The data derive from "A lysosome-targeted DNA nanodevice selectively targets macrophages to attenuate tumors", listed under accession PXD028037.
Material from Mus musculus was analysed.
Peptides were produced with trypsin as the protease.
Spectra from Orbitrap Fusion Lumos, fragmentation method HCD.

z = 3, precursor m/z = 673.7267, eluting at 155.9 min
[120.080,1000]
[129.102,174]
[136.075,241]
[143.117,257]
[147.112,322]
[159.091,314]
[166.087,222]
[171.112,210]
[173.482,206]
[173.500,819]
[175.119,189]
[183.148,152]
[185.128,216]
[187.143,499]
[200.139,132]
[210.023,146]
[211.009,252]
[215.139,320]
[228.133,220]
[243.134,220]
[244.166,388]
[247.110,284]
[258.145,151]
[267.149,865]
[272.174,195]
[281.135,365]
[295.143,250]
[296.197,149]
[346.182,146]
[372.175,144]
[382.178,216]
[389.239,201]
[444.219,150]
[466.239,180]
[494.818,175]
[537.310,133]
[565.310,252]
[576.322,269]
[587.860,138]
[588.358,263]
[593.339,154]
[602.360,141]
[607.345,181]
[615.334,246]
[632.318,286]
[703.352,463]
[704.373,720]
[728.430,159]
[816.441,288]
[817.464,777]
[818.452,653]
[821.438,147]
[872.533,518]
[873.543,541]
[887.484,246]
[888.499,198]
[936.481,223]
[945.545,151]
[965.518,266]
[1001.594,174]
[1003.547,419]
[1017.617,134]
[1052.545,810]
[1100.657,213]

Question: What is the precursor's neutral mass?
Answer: Applying (m/z − 1.00728) × 3 yields 2018.158 Da.

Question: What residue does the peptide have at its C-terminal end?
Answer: Residue: lysine (K).

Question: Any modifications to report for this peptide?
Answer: No modification to report.

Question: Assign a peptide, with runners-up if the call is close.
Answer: LNTHVKPLIWIESVIEK, firm, 99%

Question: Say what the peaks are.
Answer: 129.102 is y1-H2O+, 147.112 is y1+, 159.091 is immonium W, 200.139 is a2+, 228.133 is b2+, 258.145 is y2-H2O+, 389.239 is y3+, 466.239 is b4+, 537.310 is a5+, 565.310 is b5+, 593.339 is b10-NH3++, 704.373 is y6+, 817.464 is y7+, 1003.547 is y8+

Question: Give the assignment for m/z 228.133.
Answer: It is b2+ at m/z 228.133: the first 2 residues (LN), charge 1+.

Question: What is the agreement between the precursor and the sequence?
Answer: m/z calculated: 673.7261. Resulting error: +0.9 ppm.

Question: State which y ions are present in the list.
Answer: y1, y3, y6, y7 and y8.

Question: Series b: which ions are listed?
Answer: b2, b4 and b5.